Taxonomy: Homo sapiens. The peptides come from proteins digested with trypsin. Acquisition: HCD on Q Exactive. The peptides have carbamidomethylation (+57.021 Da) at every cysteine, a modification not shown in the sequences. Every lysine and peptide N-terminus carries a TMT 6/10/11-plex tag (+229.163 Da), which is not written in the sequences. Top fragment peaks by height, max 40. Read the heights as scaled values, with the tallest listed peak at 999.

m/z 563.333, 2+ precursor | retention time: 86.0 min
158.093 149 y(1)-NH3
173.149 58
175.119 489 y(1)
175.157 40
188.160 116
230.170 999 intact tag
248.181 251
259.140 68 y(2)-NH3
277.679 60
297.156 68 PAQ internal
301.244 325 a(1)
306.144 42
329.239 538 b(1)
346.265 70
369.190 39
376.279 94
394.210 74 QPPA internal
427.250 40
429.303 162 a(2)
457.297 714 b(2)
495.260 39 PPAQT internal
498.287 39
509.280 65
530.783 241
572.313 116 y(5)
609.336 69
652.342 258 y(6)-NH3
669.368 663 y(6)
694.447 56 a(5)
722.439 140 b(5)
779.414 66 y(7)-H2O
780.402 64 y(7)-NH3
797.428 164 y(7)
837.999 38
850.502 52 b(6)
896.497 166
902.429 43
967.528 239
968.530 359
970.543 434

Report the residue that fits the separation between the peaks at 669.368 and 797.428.
Observed 128.060, residue mass 128.059, matched to glutamine (Q).

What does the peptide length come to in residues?
8 residues in total.

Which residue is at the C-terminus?
R = arginine.

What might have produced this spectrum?
VQPPAQTR
Confidence: very strong, 99%
Competing matches: none